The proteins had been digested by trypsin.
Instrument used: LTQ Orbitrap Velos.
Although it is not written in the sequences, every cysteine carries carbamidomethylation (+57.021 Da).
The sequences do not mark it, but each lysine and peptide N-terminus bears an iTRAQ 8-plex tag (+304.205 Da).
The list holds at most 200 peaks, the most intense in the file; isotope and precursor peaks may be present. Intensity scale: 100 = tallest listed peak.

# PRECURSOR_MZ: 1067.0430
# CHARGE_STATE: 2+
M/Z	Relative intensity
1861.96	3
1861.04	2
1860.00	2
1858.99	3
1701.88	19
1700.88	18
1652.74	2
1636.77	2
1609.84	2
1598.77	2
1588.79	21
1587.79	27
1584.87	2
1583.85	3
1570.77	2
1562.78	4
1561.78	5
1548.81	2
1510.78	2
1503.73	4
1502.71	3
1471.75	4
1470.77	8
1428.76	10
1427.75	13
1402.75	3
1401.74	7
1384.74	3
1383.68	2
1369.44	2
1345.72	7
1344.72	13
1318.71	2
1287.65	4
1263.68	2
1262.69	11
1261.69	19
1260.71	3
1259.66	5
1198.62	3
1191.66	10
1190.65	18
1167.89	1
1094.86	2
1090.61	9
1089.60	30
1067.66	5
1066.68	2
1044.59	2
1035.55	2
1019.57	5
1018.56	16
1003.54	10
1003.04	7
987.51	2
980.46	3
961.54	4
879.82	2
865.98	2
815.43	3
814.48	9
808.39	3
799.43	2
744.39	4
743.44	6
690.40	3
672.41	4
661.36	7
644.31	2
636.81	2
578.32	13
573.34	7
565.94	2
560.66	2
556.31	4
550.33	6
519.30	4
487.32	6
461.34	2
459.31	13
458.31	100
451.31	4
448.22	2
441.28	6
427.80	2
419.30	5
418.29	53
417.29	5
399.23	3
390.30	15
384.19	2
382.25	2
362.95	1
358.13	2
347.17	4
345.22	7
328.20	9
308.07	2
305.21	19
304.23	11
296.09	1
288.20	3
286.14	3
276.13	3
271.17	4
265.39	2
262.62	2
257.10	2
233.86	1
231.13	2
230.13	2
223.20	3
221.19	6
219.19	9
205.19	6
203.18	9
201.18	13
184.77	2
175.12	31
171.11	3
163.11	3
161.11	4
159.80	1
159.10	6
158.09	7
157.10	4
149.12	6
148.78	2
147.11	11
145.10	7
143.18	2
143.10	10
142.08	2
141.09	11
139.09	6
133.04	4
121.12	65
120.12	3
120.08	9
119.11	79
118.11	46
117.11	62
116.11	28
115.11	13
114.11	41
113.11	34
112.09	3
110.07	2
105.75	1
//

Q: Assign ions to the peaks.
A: 112.09 immonium R-17 | 113.11 tag reporter | 114.11 tag reporter | 115.11 tag reporter | 116.11 tag reporter | 117.11 tag reporter | 118.11 tag reporter | 119.11 tag reporter | 120.12 tag reporter | 121.12 tag reporter | 133.04 immonium C(cam) | 158.09 y1-17 | 171.11 internal AV | 175.12 y1 | 271.17 y2-17 | 276.13 internal AGF | 286.14 internal AVD | 288.20 y2 | 308.07 internal CM(ox) | 328.20 y3-17 | 345.22 y3 | 347.17 internal AGFA | 390.30 a1 | 399.23 y8-17(2+) | 418.29 b1 | 419.30 b1 13C | 441.28 y4-17 | 458.31 y4 | 459.31 y4 13C | 550.33 a2 | 556.31 y5-17 | 573.34 y5 | 578.32 b2 | 661.36 b3-64 | 672.41 y6 | 743.44 y7 | 814.48 y8 | 961.54 y9 | 1018.56 y10 | 1019.57 y10 13C | 1089.60 y11 | 1090.61 y11 13C | 1190.65 y12 | 1191.66 y12 13C | 1261.69 y13 | 1262.69 y13 13C | 1344.72 y14-64 | 1345.72 y14-64 13C

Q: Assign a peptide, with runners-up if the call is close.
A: ICM(ox)M(ox)ATAGFAAVDLGLR
Assignment confidence: 99%

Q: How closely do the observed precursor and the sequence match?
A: Taking 1067.0440 as the calculated m/z, the error equals -1.0 ppm.

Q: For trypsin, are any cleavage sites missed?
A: None.